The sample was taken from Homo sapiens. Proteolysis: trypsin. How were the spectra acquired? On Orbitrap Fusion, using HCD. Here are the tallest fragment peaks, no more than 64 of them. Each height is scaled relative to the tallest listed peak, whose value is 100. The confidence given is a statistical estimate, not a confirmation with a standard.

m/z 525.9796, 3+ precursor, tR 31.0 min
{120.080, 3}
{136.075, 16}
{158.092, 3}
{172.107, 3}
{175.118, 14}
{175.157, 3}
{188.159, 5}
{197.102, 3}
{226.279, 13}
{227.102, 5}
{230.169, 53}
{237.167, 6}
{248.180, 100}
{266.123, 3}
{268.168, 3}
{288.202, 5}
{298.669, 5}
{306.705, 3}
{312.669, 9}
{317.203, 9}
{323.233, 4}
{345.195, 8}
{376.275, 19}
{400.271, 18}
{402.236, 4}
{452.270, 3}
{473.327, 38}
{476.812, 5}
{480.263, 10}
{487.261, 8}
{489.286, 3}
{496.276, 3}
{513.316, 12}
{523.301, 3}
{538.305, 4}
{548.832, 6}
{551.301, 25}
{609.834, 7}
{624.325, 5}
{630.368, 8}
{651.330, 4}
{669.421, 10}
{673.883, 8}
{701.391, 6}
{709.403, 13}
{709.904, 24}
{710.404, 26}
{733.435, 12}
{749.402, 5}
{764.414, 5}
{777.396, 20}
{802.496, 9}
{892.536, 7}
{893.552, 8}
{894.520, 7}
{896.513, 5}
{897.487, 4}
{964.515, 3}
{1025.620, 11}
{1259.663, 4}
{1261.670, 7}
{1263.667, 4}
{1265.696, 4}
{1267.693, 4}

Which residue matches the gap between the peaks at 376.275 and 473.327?
Measured gap 97.052 versus residue mass 97.053: a match to proline (P).

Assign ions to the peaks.
y1	376.275
y2	473.327
y2++	237.167
y5++	400.271
y7	1025.620
y7++	513.316
y8++	548.832
y9++	630.368
b1	317.203
b2	480.263
b3	551.301
b5	777.396
y3-NH3++	306.705
y4-NH3	669.421
a2	452.270
a3	523.301
a5	749.402
imm. Y	136.075
cleaved tag	230.169

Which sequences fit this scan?
(tmt)-SYAPELGRPK(tmt)
Confidence: confident